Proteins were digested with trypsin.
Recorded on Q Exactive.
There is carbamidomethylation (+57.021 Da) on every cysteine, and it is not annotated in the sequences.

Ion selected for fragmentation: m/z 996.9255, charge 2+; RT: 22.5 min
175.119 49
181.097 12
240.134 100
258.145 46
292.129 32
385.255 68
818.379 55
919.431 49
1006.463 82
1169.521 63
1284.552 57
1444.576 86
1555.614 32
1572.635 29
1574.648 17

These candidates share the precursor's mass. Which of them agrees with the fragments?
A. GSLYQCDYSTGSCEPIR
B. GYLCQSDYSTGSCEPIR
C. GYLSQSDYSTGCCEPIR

The answer is A, GSLYQCDYSTGSCEPIR.

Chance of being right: 99%
Explained peaks: [(175.119, "y1"), (240.134, "b3-H2O"), (258.145, "b3"), (292.129, "int YQ"), (385.255, "y3"), (818.379, "y7"), (919.431, "y8"), (1006.463, "y9"), (1169.521, "y10"), (1284.552, "y11"), (1444.576, "y12"), (1555.614, "y13-NH3"), (1572.635, "y13")]